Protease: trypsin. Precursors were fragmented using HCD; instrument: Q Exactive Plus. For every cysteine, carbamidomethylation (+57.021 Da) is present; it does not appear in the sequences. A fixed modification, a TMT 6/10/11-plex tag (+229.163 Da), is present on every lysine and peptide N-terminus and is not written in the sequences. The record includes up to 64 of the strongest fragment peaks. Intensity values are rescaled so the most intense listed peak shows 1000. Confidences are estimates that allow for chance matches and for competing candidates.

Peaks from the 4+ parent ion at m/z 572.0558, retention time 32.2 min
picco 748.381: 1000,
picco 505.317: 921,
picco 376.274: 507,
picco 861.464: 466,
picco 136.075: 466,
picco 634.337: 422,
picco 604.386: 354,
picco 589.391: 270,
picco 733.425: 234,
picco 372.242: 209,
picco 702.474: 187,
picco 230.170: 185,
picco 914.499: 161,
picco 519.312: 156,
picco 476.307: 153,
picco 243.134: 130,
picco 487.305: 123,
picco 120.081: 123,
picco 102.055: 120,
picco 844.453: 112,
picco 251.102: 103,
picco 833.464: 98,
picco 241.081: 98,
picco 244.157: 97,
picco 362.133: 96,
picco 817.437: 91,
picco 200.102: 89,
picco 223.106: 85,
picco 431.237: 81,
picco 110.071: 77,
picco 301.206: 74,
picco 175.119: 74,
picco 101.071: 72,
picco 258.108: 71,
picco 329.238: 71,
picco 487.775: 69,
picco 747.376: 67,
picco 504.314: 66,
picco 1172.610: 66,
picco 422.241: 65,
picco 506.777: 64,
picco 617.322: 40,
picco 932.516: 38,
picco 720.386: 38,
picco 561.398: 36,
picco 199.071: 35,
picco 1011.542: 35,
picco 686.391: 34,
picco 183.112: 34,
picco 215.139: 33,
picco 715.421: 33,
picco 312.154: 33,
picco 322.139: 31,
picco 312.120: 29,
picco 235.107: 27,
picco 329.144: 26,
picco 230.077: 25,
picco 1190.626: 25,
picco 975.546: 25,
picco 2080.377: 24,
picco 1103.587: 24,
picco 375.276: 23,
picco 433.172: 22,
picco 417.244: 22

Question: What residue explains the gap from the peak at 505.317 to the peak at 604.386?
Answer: The difference is 99.069, which corresponds to valine (V), residue mass 99.068.

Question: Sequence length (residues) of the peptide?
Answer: 16 amino acid residues.

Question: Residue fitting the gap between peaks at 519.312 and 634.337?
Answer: For a gap of 115.025, the match is aspartate (D), with residue mass 115.027.

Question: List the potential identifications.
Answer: AAFDNLLESYAQEVEK 0.99

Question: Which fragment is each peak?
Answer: {"y1 +K": 376.274, "y2 +E": 505.317, "y3 +V": 604.386, "y4 +E": 733.425, "y6 +AQ": 932.516, "b1 +A": 301.206, "b2 +A": 372.242, "b3 +F": 519.312, "b4 +D": 634.337, "b5 +N": 748.381, "b6 +L": 861.464, "b8 +LE": 1103.587, "b9 +S": 1190.626, "y2-H2O": 487.305, "y2-H2O²⁺": 244.157, "y4-H2O": 715.421, "y5-H2O²⁺": 422.241, "y12-H2O²⁺": 817.437, "b9-H2O": 1172.610, "a5": 720.386, "a6": 833.464, "internal AQ": 200.102, "internal LE-CO": 215.139, "internal SY-CO": 223.106, "internal DN": 230.077, "internal YA": 235.107, "internal LE": 243.134, "internal SY": 251.102, "internal QE": 258.108, "internal SYA": 322.139, "internal AQE": 329.144, "imm. Q": 101.071, "imm. E": 102.055, "imm. F": 120.081, "imm. Y": 136.075, "whole tag": 230.170}
Likely co-fragmented peptide: VFILPPSIAELER, charge 3, m/z 571.68; its peaks: y1 175.119, y3 417.244, b2 476.307, b3 589.391, y5 617.322, b4 702.474, y9 1011.542